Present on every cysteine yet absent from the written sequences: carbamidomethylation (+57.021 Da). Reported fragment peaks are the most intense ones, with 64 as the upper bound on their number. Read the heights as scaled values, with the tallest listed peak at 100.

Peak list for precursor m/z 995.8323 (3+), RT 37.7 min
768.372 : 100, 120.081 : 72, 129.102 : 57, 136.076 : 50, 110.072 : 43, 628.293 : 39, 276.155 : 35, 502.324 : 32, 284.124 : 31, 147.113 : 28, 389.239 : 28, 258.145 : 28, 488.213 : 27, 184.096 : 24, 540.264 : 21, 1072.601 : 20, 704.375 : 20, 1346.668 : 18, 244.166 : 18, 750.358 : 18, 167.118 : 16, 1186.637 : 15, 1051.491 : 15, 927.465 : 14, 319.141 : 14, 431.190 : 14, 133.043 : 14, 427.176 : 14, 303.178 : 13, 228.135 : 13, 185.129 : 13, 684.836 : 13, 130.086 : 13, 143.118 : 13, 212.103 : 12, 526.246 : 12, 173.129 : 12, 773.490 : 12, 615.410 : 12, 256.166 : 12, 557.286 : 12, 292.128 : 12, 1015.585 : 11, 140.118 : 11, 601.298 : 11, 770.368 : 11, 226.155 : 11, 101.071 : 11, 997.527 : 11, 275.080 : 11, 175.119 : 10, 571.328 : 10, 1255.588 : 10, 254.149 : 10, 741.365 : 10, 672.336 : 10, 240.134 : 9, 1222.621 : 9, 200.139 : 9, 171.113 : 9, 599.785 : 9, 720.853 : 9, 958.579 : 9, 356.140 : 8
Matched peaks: 147.113 y1 | 276.155 y2 | 389.239 y3 | 502.324 y4 | 615.410 y5 | 1015.585 y11 | 1072.601 y12 | 1186.637 y13 | 1346.668 y14 | 356.140 b3 | 427.176 b4 | 540.264 b5 | 768.372 b6 | 1051.491 b9 | 526.246 b9 2+ | 599.785 b10 2+ | 1255.588 b11 | 628.293 b11 2+ | 684.836 b12 2+ | 129.102 y1-H2O | 130.086 y1-NH3 | 258.145 y2-H2O | 704.375 b6-CH4SO | 750.358 b6-H2O | 143.118 int(GL-CO) | 171.113 int(GL) | 185.129 int(AL) | 275.080 int(CN) | 284.124 int(PGE) | 431.190 int(PGEF) | 488.213 int(PGEFG) | 601.298 int(PGEFGL) | 110.072 imm H | 120.081 imm F | 133.043 imm C(cam)
Sequence: M(ox)AHALK(succ)PGEFGLASICNGGGGASALLIEK (confidence 90%)
PTMs: oxidation on M1 and succinylation on K6
Calculated mass: 2984.4736 Da
Precursor error: +0.5 ppm
Bond coverage: 17 of 28
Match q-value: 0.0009
Taxon: Mus musculus
Cleavage: one end was not made by the enzyme
Order not shown by the fragments: M1-H3, P7-E9, A13-I15, G19-A24

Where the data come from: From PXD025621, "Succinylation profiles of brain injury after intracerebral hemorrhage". The sample analysed here came from Mus musculus. Recorded for this sample: strain: C57BL/6; material: brain tissue; treatment: sham (saline injection); time: 3 days after surgery; extract: succinyllysine-enriched peptides. enzyme=trypsin. Fragment spectra were generated by HCD and measured on Q Exactive HF.